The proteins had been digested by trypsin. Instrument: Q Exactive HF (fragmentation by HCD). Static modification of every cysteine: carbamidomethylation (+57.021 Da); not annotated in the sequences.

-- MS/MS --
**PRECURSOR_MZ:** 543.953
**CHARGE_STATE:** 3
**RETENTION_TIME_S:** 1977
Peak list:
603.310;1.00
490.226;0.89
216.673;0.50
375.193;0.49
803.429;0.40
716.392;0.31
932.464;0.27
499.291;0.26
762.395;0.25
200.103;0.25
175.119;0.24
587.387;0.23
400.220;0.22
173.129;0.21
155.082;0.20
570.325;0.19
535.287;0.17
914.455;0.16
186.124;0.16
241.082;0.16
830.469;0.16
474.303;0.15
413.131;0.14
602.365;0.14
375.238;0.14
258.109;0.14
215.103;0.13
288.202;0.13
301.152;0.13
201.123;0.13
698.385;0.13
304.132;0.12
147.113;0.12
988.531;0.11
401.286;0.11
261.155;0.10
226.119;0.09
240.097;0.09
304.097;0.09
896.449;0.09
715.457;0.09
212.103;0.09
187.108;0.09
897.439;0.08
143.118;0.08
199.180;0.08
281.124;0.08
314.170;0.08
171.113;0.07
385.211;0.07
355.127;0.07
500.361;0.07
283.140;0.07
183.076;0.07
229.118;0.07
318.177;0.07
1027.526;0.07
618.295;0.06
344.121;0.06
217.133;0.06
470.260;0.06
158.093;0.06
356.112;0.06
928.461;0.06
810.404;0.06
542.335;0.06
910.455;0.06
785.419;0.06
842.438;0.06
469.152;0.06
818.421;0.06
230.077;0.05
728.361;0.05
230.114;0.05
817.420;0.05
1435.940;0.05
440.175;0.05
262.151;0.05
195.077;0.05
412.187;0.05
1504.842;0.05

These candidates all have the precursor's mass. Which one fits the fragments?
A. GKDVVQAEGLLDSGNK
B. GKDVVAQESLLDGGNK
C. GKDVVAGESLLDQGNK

B

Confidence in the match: 99%
Peak assignments: 143.118 (internal-VA-CO), 147.113 (y1), 171.113 (internal-VA), 173.129 (internal-SL-CO), 186.124 (b2), 187.108 (internal-DV-CO), 200.103 (internal-AQ), 201.123 (internal-SL), 215.103 (internal-DV), 229.118 (internal-LD), 230.077 (internal-DGG), 230.114 (internal-QE-CO), 240.097 (internal-QE-H2O), 258.109 (internal-QE), 261.155 (y2), 283.140 (b3-H2O), 301.152 (b3), 314.170 (internal-DVV), 318.177 (y3), 344.121 (internal-DGGN), 375.193 (y4), 385.211 (internal-DVVA), 400.220 (b4), 490.226 (y5), 499.291 (b5), 570.325 (b6), 603.310 (y6), 698.385 (b7), 716.392 (y7), 785.419 (y8-H2O), 803.429 (y8), 810.404 (b8-NH3), 896.449 (b9-H2O), 897.439 (b9-NH3), 914.455 (b9), 932.464 (y9), 1027.526 (b10)